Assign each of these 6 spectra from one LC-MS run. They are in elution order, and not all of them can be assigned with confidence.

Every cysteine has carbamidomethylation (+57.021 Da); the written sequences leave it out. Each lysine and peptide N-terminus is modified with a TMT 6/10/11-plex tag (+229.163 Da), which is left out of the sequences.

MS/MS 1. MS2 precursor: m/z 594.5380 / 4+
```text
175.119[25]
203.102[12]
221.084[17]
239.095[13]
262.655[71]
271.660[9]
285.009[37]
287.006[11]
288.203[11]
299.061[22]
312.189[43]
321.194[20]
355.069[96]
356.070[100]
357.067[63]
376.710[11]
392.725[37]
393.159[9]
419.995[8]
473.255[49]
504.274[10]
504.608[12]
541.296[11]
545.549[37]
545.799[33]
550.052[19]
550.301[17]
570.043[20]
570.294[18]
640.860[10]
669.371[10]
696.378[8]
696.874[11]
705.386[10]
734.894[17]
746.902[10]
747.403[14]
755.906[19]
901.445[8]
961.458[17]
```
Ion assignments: 175.119 [y1], 392.725 [y6^2], 640.860 [y11-H3PO4^2], 705.386 [y12-H3PO4^2], 755.906 [y13-H3PO4^2], 473.255 [b3-H3PO4], 669.371 [b5-H3PO4], 570.043 [precursor-H3PO4^4], 570.294 [precursor-H3PO4^4 iso1]
Candidate peptides:
* SSS[Phospho]PVTELASRS[Phospho]PIRQDR: possible
* SS[Phospho]SPVTELASRS[Phospho]PIRQDR: unlikely
* SSS[Phospho]PVTELAS[Phospho]RSPIRQDR: unlikely
Same sequence; the site is what is uncertain.
Observed mass: 2374.123 Da

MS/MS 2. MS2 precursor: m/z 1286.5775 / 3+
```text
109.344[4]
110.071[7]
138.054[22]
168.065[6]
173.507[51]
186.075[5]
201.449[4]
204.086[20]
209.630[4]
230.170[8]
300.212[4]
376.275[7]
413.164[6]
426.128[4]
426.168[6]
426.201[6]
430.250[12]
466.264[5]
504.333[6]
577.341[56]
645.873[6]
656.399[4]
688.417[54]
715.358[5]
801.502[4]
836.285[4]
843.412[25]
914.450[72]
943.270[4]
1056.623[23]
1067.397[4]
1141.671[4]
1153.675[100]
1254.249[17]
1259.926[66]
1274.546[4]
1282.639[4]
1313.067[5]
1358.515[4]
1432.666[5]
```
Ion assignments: 376.275 [y1], 504.333 [y2], 688.417 [y4], 801.502 [y5], 1056.623 [y8], 1153.675 [y9], 577.341 [y9^2], 645.873 [y10^2], 430.250 [b2], 715.358 [b5], 843.412 [b6], 914.450 [b7], 413.164 [internal PGEE], 466.264 [internal PPASL], 110.071 [imm H], 230.170 [whole tag]
Candidate peptides:
* AEGNNQAPGEEEEEEEEAT[Phospho]NTHPPASLPSQK: possible
* AEGNNQAPGEEEEEEEEATNT[Phospho]HPPASLPSQK: unlikely
Same sequence; the site is what is uncertain.
Observed mass: 3856.711 Da

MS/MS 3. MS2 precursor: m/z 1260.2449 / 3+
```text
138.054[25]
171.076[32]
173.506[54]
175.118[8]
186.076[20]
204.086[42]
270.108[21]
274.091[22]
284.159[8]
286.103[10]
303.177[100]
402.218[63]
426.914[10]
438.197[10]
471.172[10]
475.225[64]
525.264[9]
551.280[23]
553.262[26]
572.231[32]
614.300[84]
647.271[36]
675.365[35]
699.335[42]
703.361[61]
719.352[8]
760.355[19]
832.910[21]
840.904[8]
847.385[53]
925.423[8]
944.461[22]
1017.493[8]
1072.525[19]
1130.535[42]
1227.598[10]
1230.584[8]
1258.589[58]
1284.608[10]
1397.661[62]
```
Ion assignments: 175.118 [y1], 303.177 [y2], 475.225 [y4], 647.271 [y6], 760.355 [y7], 847.385 [y8], 1017.493 [y10], 402.218 [b2], 703.361 [b5], 1284.608 [y27-H3PO4^2], 675.365 [a5], 270.108 [internal DPG]
Candidate peptides:
* GDPGFPGAQGEPGS[Phospho]QGEPGDPGLPGPPGLSIGDGDQR: probable
Formula: C155[13C]4H242N44[15N]O60P; Calculated mass: 3777.7111 Da; Mass error: +0.5 ppm; Observed mass: 3777.713 Da

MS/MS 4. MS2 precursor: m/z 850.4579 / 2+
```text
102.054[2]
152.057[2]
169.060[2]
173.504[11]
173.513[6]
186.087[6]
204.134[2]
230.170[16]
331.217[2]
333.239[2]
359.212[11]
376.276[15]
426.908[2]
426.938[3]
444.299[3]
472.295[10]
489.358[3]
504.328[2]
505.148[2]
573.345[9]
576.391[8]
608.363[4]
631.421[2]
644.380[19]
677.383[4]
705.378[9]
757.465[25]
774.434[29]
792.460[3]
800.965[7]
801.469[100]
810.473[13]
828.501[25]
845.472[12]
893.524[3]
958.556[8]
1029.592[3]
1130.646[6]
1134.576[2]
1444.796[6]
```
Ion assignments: 376.276 [y1], 608.363 [y3], 359.212 [b1], 472.295 [b2], 573.345 [b3], 644.380 [b4], 757.465 [b5], 828.501 [b6], 677.383 [y4-H3PO4], 774.434 [y5-H3PO4], 845.472 [y6-H3PO4], 958.556 [y7-H3PO4], 1029.592 [y8-H3PO4], 1130.646 [y9-H3PO4], 331.217 [a1], 444.299 [a2], 801.469 [precursor-H3PO4^2], 102.054 [imm E], 230.170 [whole tag]
Candidate peptides:
* EITALAPS[Phospho]TMK: confident
Formula: C66[13C]8H129N14[15N]2O24PS; Calculated mass: 1698.9033 Da; Mass error: -1.2 ppm; Observed mass: 1698.901 Da

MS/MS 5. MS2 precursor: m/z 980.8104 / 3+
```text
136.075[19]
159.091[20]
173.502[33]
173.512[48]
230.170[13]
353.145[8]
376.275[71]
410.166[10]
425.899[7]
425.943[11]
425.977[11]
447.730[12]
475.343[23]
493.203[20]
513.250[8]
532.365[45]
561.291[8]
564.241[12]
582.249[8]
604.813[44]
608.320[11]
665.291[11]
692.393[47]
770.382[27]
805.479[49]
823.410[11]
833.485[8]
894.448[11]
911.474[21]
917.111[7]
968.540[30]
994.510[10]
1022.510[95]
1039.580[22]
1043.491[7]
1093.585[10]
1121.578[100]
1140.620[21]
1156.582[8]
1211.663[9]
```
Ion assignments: 376.275 [y1], 475.343 [y2], 532.365 [y3], 692.393 [y4], 805.479 [y5], 968.540 [y6], 1039.580 [y7], 1140.620 [y8], 1211.663 [y9], 608.320 [b3], 823.410 [b5], 894.448 [b6], 1022.510 [b7], 1121.578 [b8], 994.510 [a7], 1093.585 [a8], 493.203 [internal YNTN], 136.075 [imm Y], 230.170 [whole tag]
Candidate peptides:
* TYNTNAQVPDS[Phospho]AGTATAYLCGVK: probable
* TYNTNAQVPDSAGT[Phospho]ATAYLCGVK: unlikely
Same sequence; the site is what is uncertain.
Formula: C118[13C]8H201N30[15N]2O44PS; Calculated mass: 2939.4142 Da; Mass error: -1.6 ppm; Observed mass: 2939.409 Da

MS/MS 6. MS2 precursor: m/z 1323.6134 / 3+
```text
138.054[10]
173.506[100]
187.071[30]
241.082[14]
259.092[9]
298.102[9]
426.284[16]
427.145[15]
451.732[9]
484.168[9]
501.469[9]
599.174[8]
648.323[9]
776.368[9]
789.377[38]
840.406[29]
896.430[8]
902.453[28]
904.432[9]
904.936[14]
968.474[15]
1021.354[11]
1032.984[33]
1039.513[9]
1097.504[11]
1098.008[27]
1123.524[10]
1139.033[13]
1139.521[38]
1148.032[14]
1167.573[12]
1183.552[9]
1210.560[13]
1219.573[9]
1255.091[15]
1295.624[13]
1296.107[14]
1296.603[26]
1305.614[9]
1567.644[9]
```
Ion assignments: 1021.354 [y9], 789.377 [b5], 902.453 [b6], 1039.513 [b7], 1167.573 [b8], 1295.624 [b9], 648.323 [b9^2], 776.368 [b11^2], 840.406 [b12^2], 904.432 [b13^2], 968.474 [b14^2], 1032.984 [b15^2], 1097.504 [b16^2], 1148.032 [b17^2], 1183.552 [b18^2], 1139.033 [b17-H2O^2], 1139.521 [b17-NH3^2], 1210.560 [b19-NH3^2], 1296.107 [b21-H2O^2], 1296.603 [b21-NH3^2], 187.071 [internal GE], 241.082 [internal EE-H2O], 259.092 [internal EE], 904.936 [b13^2 iso1], 1098.008 [b16^2 iso1]
Candidate peptides:
* AACEQLHQQQQQQQEETAAATLLLQGEEEGEED: probable
Formula: C159[13C]4H259N46[15N]O66S; Calculated mass: 3967.8181 Da; Mass error: +0.1 ppm; Observed mass: 3967.818 Da

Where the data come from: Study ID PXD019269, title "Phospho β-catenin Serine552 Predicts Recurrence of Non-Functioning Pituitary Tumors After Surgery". Taxon: Homo sapiens. The sample: material: pituitary tumour tissue; clinical group: non-functioning pituitary tumour; extract: TiO2 phosphopeptide enrichment; tmt channels: non-invasive/non-recurrent (126), invasive (127, 129), recurrent (130); fraction: bRPLC fraction 5. Proteins were subjected to digestion with trypsin. Precursors were fragmented using HCD; instrument: LTQ Orbitrap.